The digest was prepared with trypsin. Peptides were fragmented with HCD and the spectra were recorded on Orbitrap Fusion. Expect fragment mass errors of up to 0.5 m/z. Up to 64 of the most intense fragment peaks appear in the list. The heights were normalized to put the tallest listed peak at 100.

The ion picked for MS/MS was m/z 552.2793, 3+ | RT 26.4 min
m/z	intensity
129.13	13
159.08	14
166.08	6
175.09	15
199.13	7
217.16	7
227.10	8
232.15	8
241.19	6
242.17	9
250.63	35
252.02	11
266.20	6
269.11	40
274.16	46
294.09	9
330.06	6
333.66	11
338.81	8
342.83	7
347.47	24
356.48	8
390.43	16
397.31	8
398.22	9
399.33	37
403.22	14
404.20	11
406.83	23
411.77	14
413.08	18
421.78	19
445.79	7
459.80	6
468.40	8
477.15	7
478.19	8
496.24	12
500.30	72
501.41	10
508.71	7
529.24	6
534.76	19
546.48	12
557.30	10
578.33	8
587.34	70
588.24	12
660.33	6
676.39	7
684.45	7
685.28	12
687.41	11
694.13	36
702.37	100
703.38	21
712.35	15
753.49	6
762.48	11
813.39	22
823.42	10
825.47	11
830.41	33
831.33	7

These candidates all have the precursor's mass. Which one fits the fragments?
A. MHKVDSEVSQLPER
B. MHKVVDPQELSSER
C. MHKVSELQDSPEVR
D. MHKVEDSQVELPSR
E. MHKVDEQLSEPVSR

Candidate C. Ion matches (b and y): 8 for A, 11 for B, 22 for C, 8 for D and 10 for E.

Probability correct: 99%
Labelled peaks:
175.09 → y1
199.13 → b3^2
241.19 → a2
250.63 → y4^2
269.11 → b2
274.16 → y2
397.31 → b3
403.22 → y3
406.83 → y7-H2O^2
478.19 → b4-H2O
496.24 → b4
500.30 → y4
501.41 → y4 iso1
534.76 → b9^2
546.48 → parent-H2O^3
578.33 → b10^2
587.34 → y5
588.24 → y5 iso1
694.13 → y12^2
702.37 → y6
703.38 → y6 iso1
712.35 → b6
753.49 → y13-H2O^2
762.48 → y13^2
813.39 → y7-NH3
825.47 → b7
830.41 → y7
831.33 → y7 iso1